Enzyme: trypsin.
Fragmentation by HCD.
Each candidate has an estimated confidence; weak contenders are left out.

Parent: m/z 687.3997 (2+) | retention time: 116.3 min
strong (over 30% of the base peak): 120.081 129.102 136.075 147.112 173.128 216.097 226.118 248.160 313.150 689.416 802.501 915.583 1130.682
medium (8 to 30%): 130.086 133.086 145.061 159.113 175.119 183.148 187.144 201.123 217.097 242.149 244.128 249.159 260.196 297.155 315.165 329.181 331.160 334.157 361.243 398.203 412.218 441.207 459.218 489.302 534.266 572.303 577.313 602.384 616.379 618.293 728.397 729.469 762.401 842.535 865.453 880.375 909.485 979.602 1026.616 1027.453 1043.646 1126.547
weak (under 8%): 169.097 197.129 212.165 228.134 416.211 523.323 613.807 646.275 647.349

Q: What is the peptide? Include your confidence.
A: (carb)-TVSQIISLQTLK, probability 99%

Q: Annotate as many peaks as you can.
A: 802.501 [y7]; 226.118 [b2-H2O]; 689.416 [y6]; 915.583 [y8]; 129.102 [y1-H2O]; 147.112 [y1]; 216.097 [internal-SQ]; 173.128 [internal-IS-CO]; 1130.682 [y10]; 313.150 [b3-H2O]; 331.160 [b3]; 130.086 [y1-NH3]; 572.303 [b5]; 201.123 [internal-IS]; 361.243 [y3]; 244.128 [b2]; 441.207 [b4-H2O]; 459.218 [b4]; 602.384 [y5]; 489.302 [y4]; 260.196 [y2]; 315.165 [internal-VSQ]; 1026.616 [y9-NH3]; 329.181 [internal-SQI]; 1043.646 [y9]; 145.061 [b1]; 242.149 [internal-QI]; 297.155 [internal-VSQ-H2O]